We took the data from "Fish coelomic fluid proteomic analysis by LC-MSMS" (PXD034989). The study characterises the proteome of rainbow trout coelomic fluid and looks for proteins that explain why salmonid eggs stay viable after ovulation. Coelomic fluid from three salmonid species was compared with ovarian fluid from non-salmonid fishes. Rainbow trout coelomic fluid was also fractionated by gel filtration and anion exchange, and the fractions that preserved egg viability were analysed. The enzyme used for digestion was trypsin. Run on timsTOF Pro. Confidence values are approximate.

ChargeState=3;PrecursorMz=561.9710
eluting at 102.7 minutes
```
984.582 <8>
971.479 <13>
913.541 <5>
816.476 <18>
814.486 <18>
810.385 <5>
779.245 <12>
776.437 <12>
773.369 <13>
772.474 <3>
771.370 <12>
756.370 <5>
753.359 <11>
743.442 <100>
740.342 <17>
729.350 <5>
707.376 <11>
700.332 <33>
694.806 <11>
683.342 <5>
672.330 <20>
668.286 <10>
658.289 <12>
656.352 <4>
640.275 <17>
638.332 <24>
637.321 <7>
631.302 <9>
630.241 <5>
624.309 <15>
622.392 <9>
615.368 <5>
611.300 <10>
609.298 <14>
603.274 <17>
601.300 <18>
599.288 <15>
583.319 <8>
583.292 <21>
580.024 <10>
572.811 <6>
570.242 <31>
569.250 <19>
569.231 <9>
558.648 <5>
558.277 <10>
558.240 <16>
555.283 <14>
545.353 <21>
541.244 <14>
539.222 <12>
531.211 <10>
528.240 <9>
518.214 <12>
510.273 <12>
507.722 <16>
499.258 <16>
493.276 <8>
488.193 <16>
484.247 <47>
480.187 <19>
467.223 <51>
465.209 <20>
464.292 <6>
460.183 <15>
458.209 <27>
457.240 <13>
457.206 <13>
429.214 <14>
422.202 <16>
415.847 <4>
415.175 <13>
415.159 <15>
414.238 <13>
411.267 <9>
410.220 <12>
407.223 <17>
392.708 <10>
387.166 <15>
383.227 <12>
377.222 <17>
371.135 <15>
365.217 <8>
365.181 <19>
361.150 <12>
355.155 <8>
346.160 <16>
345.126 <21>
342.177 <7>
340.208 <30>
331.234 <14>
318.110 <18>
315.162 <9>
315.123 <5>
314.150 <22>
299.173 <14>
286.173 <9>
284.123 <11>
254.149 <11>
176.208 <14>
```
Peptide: ITAPDMAAVAGAANVAIK 90%
Modifications: none | Calculated monoisotopic mass: 1682.9025 Da | Precursor error: -6.7 ppm | Intensity explained: 16% | Backbone bonds with an ion: 7 of 17 | Neutral mass: 1682.891 Da
Fragment assignments: b3 = 286.173, y3 = 331.234, b4-H2O = 365.217, b4 = 383.227, b7 = 700.332, y8 = 743.442, b8-H2O = 753.359, b8 = 771.370, y9 = 814.486, y10 = 913.541, y11 = 984.582